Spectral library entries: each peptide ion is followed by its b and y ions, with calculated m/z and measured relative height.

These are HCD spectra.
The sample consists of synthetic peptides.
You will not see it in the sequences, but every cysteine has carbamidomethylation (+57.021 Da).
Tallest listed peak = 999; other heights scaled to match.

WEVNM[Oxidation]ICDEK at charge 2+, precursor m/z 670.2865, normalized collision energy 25
147.11 61 "y1"
276.16 152 "y2"
316.13 773 "b2"
391.18 95 "y3"
415.20 140 "b3"
463.19 31 "y7^2+"
512.73 111 "y8^2+"
529.24 29 "b4"
551.21 243 "y4"
577.25 6 "y9^2+"
664.30 190 "y5"
676.28 58 "b5"
789.36 50 "b6"
811.33 123 "y6"
925.38 588 "y7"
949.39 16 "b7"
1024.44 999 "y8"
1064.42 76 "b8"
1153.49 308 "y9"
1193.46 20 "b9"

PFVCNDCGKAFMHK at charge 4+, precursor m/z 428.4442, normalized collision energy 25
147.11 902 "y1"
245.13 773 "b2"
284.17 374 "y2"
317.16 127 "y5^2+"
326.83 100 "y8^3+"
344.20 599 "b3"
365.17 75 "y9^3+"
409.72 574 "y7^2+"
415.21 261 "y3"
489.74 999 "y8^2+"
504.23 267 "b4"
547.25 601 "y9^2+"
562.28 161 "y4"
575.24 71 "b10^2+"
604.27 226 "y10^2+"
618.27 70 "b5"
633.32 352 "y5"
684.29 220 "y11^2+"
733.30 159 "b6"
818.43 88 "y7"

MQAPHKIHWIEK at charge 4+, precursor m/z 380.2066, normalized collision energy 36
147.11 999 "y1"
260.11 202 "b2"
276.16 875 "y2"
331.14 86 "b3"
356.69 202 "y5^2+"
364.21 150 "y8^3+"
389.24 525 "y3"
396.56 180 "y9^3+"
413.23 84 "y6^2+"
545.81 367 "y8^2+"
575.32 655 "y4"
594.34 47 "y9^2+"
686.35 80 "b11^2+"
712.38 369 "y5"
825.46 307 "y6"
953.56 246 "y7"
1090.62 36 "y8"

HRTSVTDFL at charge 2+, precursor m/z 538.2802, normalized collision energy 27
132.10 171 "y1"
279.17 214 "y2"
291.16 23 "b5^2+"
294.17 44 "b2"
341.69 75 "b6^2+"
394.20 18 "y3"
399.20 999 "b7^2+"
472.73 384 "b8^2+"
581.32 124 "b5"
682.36 76 "b6"
797.39 824 "b7"
944.46 227 "b8"

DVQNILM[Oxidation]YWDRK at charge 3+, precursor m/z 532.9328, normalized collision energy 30
147.11 32 "y1"
152.11 23 "y2^2+"
215.10 333 "b2"
303.21 225 "y2"
343.16 76 "b3"
384.20 36 "y5^2+"
418.24 89 "y3"
457.20 45 "b4"
457.71 165 "y6^2+"
514.26 419 "y7^2+"
570.29 51 "b5"
570.80 197 "y8^2+"
604.32 175 "y4"
627.82 629 "y9^2+"
691.85 999 "y10^2+"
767.38 320 "y5"
914.42 245 "y6"
1027.50 258 "y7"
1140.59 40 "y8"

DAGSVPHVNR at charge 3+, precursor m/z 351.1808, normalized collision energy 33
175.12 279 "y1"
187.07 115 "b2"
263.15 409 "y4^2+"
289.16 136 "y2"
311.67 532 "y5^2+"
388.23 502 "y3"
433.24 28 "y8^2+"
525.29 420 "y4"
622.34 999 "y5"
721.41 20 "y6"

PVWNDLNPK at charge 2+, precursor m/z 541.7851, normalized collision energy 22
147.11 7 "y1"
197.13 430 "b2"
244.17 129 "y2"
358.21 41 "y3"
383.21 47 "b3"
443.72 55 "y7^2+"
471.29 113 "y4"
493.26 38 "y8^2+"
497.25 21 "b4"
586.32 44 "y5"
612.28 92 "b5"
700.36 145 "y6"
725.36 23 "b6"
839.40 70 "b7"
886.44 999 "y7"
985.51 131 "y8"

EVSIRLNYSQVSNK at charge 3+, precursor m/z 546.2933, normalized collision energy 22
147.11 79 "y1"
229.12 146 "b2"
288.16 44 "y5^2+"
331.68 68 "y6^2+"
348.19 164 "y3"
413.21 117 "y7^2+"
447.26 271 "y4"
526.77 171 "y9^2+"
575.31 279 "y5"
595.81 59 "b10^2+"
604.82 271 "y10^2+"
661.36 184 "y11^2+"
662.35 383 "y6"
704.88 999 "y12^2+"
754.41 86 "y13^2+"
825.41 104 "y7"

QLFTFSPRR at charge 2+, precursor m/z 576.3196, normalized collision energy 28
175.12 999 "y1"
242.15 482 "b2"
331.69 72 "y5^2+"
382.21 101 "y6^2+"
389.22 199 "b3"
428.27 161 "y3"
455.75 410 "y7^2+"
489.26 167 "b8^2+"
490.27 74 "b4"
512.29 308 "y8^2+"
515.30 225 "y4"
662.37 282 "y5"
763.42 564 "y6"
910.49 765 "y7"
977.52 315 "b8"
1023.57 74 "y8"

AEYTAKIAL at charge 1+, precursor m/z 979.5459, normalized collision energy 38
201.09 999 "b2"
203.14 44 "y2"
364.15 370 "b3"
444.32 100 "y4"
465.20 312 "b4"
536.24 121 "b5"
664.33 32 "b6"
777.41 238 "b7"
848.45 27 "b8"

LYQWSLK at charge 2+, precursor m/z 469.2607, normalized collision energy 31
147.11 216 "y1"
260.20 159 "y2"
277.15 186 "b2"
331.19 19 "y5^2+"
347.23 394 "y3"
405.21 63 "b3"
412.72 44 "y6^2+"
533.31 586 "y4"
591.29 9 "b4"
661.37 999 "y5"
678.32 22 "b5"
824.43 984 "y6"

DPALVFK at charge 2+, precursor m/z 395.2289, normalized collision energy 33
147.11 370 "y1"
213.09 229 "b2"
253.67 1 "y4^2+"
284.12 271 "b3"
294.18 999 "y2"
337.72 426 "y6^2+"
393.25 311 "y3"
397.21 65 "b4"
496.28 19 "b5"
506.33 234 "y4"
577.37 445 "y5"
674.42 37 "y6"

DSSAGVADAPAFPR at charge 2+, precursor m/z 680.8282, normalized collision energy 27
175.12 14 "y1"
203.07 55 "b2"
272.17 217 "y2"
290.10 54 "b3"
361.14 44 "b4"
387.20 3 "y7^2+"
418.16 223 "b5"
419.24 42 "y3"
422.72 5 "y8^2+"
472.25 4 "y9^2+"
490.28 18 "y4"
500.76 5 "y10^2+"
517.23 169 "b6"
536.28 14 "y11^2+"
579.80 12 "y12^2+"
587.33 459 "y5"
588.26 57 "b7"
658.37 468 "y6"
703.29 25 "b8"
773.39 430 "y7"
774.33 32 "b9"
844.43 999 "y8"
871.38 2 "b10"
942.42 4 "b11"
943.50 150 "y9"
1000.52 399 "y10"
1071.56 63 "y11"
1089.48 10 "b12"
1158.59 17 "y12"

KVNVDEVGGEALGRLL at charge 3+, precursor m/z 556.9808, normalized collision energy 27
132.10 42 "y1"
228.17 13 "b2"
245.19 34 "y2"
278.66 7 "b5^2+"
286.20 93 "y5^2+"
321.72 59 "y6^2+"
342.21 15 "b3"
386.24 7 "y7^2+"
392.71 26 "b7^2+"
401.29 37 "y3"
414.75 8 "y8^2+"
421.22 46 "b8^2+"
441.28 62 "b4"
443.26 6 "y9^2+"
449.74 31 "b9^2+"
458.31 999 "y4"
492.80 9 "y10^2+"
514.26 115 "b10^2+"
549.77 46 "b11^2+"
556.31 66 "b5"
557.32 82 "y11^2+"
571.39 551 "y5"
606.32 3 "b12^2+"
642.43 431 "y6"
685.35 256 "b6"
712.88 80 "b14^2+"
769.42 53 "b15^2+"
771.47 56 "y7"
784.42 185 "b7"
828.49 54 "y8"
841.44 85 "b8"
885.52 138 "y9"
898.46 127 "b9"
984.58 4 "y10"
1027.51 164 "b10"
1098.54 140 "b11"